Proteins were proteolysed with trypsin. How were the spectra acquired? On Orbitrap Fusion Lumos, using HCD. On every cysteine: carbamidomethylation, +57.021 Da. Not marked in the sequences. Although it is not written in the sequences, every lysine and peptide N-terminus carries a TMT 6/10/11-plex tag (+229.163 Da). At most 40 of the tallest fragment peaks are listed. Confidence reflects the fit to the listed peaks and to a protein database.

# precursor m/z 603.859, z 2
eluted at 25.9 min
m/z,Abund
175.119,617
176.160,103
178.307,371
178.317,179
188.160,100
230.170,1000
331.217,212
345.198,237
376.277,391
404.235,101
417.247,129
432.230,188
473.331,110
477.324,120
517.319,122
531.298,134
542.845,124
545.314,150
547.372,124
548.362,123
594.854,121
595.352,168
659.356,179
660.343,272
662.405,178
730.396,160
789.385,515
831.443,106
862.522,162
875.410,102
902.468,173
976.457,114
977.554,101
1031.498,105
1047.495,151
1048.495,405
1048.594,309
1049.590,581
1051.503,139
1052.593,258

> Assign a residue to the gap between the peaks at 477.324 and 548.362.
The residue mass of alanine (A) is 71.037, which matches the gap of 71.038.

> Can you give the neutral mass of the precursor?
By the relation M = (m/z − 1.00728) × 2, M is 1205.703 Da.

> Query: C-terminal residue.
Lysine, i.e. K.

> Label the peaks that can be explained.
376.28 y(1), 477.32 y(2), 548.36 y(3), 662.41 y(4), 862.52 y(6), 345.20 b(1), 432.23 b(2), 545.31 b(3), 659.36 b(4), 730.40 b(5), 831.44 b(6), 404.24 a(2), 517.32 a(3), 594.85 precursor-H2O++, 595.35 precursor-NH3++, 230.17 cleaved tag

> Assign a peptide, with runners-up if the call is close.
DSINATK
Match confidence: very high
Apparently also in the isolation window: TAEEELER [z=2] - 175.12 y(1), 417.25 y(3), 531.30 b(3), 660.34 b(4), 789.39 b(5), 875.41 y(7), 902.47 b(6)